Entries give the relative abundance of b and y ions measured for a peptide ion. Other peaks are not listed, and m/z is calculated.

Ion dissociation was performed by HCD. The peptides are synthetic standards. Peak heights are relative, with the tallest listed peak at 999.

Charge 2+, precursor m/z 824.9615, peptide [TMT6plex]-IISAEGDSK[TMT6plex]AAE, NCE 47
343.254	999	b1
456.338	380	b2
543.370	340	b3
614.407	110	b4
647.393	70	y4
680.398	20	b9^2
734.425	180	y5
743.450	110	b5
800.472	40	b6
849.452	20	y6
906.473	50	y7
915.498	140	b7
1002.531	30	b8
1035.516	20	y8
1106.553	20	y9
1193.585	30	y10

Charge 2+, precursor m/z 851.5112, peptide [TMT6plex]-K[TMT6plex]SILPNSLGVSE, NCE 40
148.060	80	y1
235.092	350	y2
556.366	569	b6^2
587.428	180	b1
599.882	999	b7^2
656.424	310	b8^2
674.460	240	b2
684.934	939	b9^2
734.469	70	b10^2
777.985	30	b11^2
787.544	440	b3
802.394	20	y8
900.628	649	b4
1111.724	100	b6
1198.756	50	b7
1311.840	40	b8
1368.861	60	b9

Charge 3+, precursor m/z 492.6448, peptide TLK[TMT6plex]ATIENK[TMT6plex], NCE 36
215.139	230	b2
286.702	220	b3^2
322.221	50	b4^2
372.744	40	b5^2
376.276	519	y1
490.319	619	y2
572.397	360	b3
619.361	999	y3
631.398	220	y7^2
643.434	180	b4
732.445	440	y4
744.482	170	b5
833.493	120	y5
904.530	40	y6

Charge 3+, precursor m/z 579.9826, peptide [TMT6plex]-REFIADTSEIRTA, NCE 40
191.103	130	y2
193.639	160	b1^2
258.161	440	b2^2
331.695	350	b3^2
347.204	150	y3
386.271	60	b1
388.237	220	b4^2
423.755	190	b5^2
460.288	659	y4
481.269	999	b6^2
515.314	50	b2
531.793	150	b7^2
575.309	170	b8^2
589.330	160	y5
639.830	290	b9^2
662.382	110	b3
676.362	310	y6
696.372	60	b10^2
775.466	60	b4
777.410	460	y7
892.437	230	y8
961.530	50	b6
963.474	170	y9
1076.558	30	y10
1149.610	20	b8

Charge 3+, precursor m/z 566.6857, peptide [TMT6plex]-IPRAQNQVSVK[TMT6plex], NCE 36
298.708	79	b3^2
334.226	79	b4^2
343.254	500	b1
376.276	670	y1
398.256	26	b5^2
455.277	118	b6^2
475.344	263	y2
519.306	408	b7^2
551.825	26	y8^2
562.376	999	y3
568.841	210	b8^2
612.357	329	b9^2
661.445	381	y4
661.891	158	b10^2
678.401	920	y10^2
789.503	105	y5
795.504	26	b5
903.546	66	y6
909.547	39	b6
1031.605	26	y7
1037.605	66	b7
1102.642	53	y8
1136.674	39	b8
1223.706	66	b9
1322.774	53	b10

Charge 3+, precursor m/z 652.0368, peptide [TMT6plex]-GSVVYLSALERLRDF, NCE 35
166.086	105	y1
281.113	32	y2
287.192	42	b1
353.703	252	y5^2
374.224	42	b2
437.214	42	y3
473.292	337	b3
474.767	42	y7^2
550.298	105	y4
572.361	999	b4
702.906	84	b11^2
735.424	704	b5
741.409	53	y12^2
759.448	63	b12^2
848.508	105	b6
935.540	63	b7
1006.577	53	b8
1248.704	42	b10

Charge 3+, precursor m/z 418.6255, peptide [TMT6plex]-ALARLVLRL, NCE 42
132.102	100	y1
288.203	500	y2
301.207	899	b1
307.223	60	y5^2
321.218	729	b4^2
377.760	180	b5^2
401.287	280	y3
414.291	999	b2
420.793	240	y7^2
427.295	390	b6^2
477.335	60	y8^2
485.328	519	b3
500.355	869	y4
613.440	260	y5
754.514	60	b5

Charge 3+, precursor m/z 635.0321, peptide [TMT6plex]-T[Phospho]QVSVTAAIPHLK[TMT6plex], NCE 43
313.713	589	y3^2
362.239	150	y4^2
376.276	839	y1
411.184	110	b1
489.360	999	y2
539.243	60	b2
540.342	80	y8^2
626.419	250	y3
638.311	280	b3
723.471	420	y4
725.343	60	b4
824.412	40	b5
925.459	10	b6
996.496	30	b7
1067.534	40	b8

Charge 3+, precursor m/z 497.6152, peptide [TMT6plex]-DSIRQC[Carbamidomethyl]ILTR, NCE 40
175.119	999	y1
276.167	170	y2
345.197	519	b1
351.211	200	b4^2
389.251	390	y3
415.240	130	b5^2
432.229	500	b2
495.255	390	b6^2
502.335	210	y4
530.308	50	y8^2
545.313	220	b3
551.797	230	b7^2
573.824	519	y9^2
608.339	140	b8^2
658.863	170	b9^2
662.365	260	y5
701.414	50	b4
790.424	250	y6

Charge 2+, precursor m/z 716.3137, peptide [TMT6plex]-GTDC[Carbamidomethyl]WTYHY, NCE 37
182.081	20	y1
287.192	60	b1
319.140	869	y2
388.239	90	b2
482.203	80	y3
503.266	999	b3
583.251	30	y4
625.777	10	b8^2
663.297	929	b4
849.376	549	b5
929.361	20	y6
950.424	679	b6
1113.487	220	b7

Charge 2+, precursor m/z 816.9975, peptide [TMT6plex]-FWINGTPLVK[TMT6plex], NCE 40
376.276	929	y1
377.239	999	b1
475.344	350	y2
563.318	779	b2
588.428	50	y3
676.402	250	b3
685.481	889	y4
786.529	50	y5
790.445	200	b4
843.550	120	y6
847.466	180	b5
948.514	170	b6
957.593	100	y7
1070.677	40	y8
1158.651	30	b8

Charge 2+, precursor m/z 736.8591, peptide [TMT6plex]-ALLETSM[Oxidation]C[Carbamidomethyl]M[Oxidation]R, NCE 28
175.119	500	y1
301.207	999	b1
414.291	999	b2
482.185	100	y3
527.375	599	b3
656.418	899	b4
757.466	300	b5
817.300	300	y6
844.498	200	b6
946.343	200	y7
991.533	100	b7
1059.427	100	y8
1172.511	200	y9